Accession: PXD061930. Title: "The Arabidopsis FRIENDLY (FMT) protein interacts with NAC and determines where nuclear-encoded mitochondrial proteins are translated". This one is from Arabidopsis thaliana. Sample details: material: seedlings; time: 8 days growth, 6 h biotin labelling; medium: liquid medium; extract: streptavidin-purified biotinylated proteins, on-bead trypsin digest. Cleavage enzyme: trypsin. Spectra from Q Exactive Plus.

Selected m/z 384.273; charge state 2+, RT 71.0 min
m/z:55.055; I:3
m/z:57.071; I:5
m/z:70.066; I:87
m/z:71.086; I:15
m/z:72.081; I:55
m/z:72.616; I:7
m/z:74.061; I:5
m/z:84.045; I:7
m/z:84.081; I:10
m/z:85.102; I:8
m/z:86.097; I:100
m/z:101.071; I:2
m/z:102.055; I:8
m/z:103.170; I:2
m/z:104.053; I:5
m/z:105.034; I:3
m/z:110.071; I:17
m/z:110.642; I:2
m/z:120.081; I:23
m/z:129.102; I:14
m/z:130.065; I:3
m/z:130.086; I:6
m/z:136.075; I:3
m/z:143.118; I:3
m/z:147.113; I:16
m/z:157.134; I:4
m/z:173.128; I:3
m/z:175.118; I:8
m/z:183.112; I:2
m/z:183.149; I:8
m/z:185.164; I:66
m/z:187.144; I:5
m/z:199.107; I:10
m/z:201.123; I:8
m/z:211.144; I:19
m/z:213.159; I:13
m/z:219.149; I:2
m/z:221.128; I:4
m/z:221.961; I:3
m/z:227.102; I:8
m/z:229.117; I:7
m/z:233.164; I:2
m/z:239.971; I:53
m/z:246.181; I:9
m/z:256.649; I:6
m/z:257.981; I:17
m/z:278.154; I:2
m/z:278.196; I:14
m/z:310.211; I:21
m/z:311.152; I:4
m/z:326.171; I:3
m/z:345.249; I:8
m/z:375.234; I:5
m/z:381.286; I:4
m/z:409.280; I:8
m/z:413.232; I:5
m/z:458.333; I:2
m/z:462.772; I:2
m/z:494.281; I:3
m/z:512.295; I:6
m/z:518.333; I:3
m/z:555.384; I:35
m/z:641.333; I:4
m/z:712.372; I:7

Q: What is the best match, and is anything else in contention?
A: VIPLVVK
ID confidence: 0.95

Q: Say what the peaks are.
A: [(70.066, "immonium P"), (72.081, "immonium V"), (84.081, "immonium K-NH3"), (86.097, "immonium L/I"), (129.102, "y1-H2O"), (130.086, "y1-NH3"), (147.113, "y1"), (183.149, "int(IP-CO)"), (185.164, "a2"), (211.144, "int(IP)"), (213.159, "b2"), (246.181, "y2"), (278.196, "y5++"), (310.211, "b3"), (345.249, "y3"), (409.280, "int(PLVV)"), (458.333, "y4"), (555.384, "y5")]